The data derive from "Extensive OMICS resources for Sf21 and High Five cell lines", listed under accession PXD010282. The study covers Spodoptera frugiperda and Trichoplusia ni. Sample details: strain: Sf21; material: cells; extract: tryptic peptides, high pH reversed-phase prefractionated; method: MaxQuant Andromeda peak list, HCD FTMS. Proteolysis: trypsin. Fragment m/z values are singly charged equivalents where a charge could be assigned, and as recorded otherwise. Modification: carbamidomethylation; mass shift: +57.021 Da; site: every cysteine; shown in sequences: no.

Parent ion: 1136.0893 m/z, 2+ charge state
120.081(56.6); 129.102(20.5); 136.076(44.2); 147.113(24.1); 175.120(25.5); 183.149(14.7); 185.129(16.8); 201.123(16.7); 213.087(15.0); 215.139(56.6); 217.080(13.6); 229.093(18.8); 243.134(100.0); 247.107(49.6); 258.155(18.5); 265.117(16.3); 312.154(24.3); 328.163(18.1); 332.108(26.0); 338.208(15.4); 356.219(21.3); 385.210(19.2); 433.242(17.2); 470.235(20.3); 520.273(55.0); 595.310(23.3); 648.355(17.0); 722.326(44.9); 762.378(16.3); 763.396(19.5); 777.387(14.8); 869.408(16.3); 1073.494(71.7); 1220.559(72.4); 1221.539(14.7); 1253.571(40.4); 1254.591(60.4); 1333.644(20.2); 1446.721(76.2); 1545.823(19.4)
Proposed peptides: {"ELIAANNVIIFGFFSDSNTAK": "99%"}
Modifications: none | Monoisotopic mass: 2270.1583 Da | Precursor error: +2.5 ppm | Intensity explained: 61% | Bond coverage: 11 of 20 | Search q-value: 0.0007
Peak assignments: 120.081 is imm(F); 129.102 is y(1)-H2O; 147.113 is y(1); 185.129 is internal IA; 201.123 is y(2)-NH3; 215.139 is a(2); 229.093 is internal NN; 243.134 is b(2); 328.163 is internal NNV; 338.208 is b(3)-H2O; 356.219 is b(3); 433.242 is y(4); 520.273 is y(5); 595.310 is b(6)-NH3; 722.326 is y(7); 869.408 is y(8); 1073.494 is y(10); 1220.559 is y(11); 1333.644 is y(12); 1446.721 is y(13)